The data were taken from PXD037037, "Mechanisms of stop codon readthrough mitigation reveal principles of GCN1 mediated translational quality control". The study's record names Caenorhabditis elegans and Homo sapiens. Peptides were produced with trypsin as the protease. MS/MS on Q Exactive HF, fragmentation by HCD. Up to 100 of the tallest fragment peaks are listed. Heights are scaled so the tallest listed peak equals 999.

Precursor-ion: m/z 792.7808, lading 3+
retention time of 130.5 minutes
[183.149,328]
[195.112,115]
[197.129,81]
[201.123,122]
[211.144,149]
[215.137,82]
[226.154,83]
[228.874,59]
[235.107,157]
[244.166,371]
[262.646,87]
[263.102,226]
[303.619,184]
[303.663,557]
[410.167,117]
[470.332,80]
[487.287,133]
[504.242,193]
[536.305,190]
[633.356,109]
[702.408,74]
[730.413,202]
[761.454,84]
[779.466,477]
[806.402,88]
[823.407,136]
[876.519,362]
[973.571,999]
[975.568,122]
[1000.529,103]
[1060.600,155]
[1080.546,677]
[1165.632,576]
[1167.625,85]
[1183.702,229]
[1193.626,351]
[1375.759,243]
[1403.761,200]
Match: LRDFFGSISGIPLPPPPDLLPK
Probability: 0.90
Modifications: none; Molecular formula: C114H178N26O29; Calculated monoisotopic mass: 2375.3253 Da; Intensity explained: 75%; Bonds covered: 8 of 21; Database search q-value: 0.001
Labelled peaks: internal IP-CO 183.149 | internal PP 195.112 | internal SI 201.123 | internal IP 211.144 | y2-H2O 226.154 | internal DF-CO 235.107 | y2 244.166 | internal DF 263.102 | internal DFF 410.167 | y4 470.332 | y9(2+) 487.287 | internal PPPPD 504.242 | internal PPDLL 536.305 | internal PPPDLL 633.356 | y7-H2O 761.454 | y7 779.466 | b7 823.407 | y8 876.519 | y9 973.571 | b10 1080.546 | a11 1165.632 | y11 1183.702 | b11 1193.626 | b13 1403.761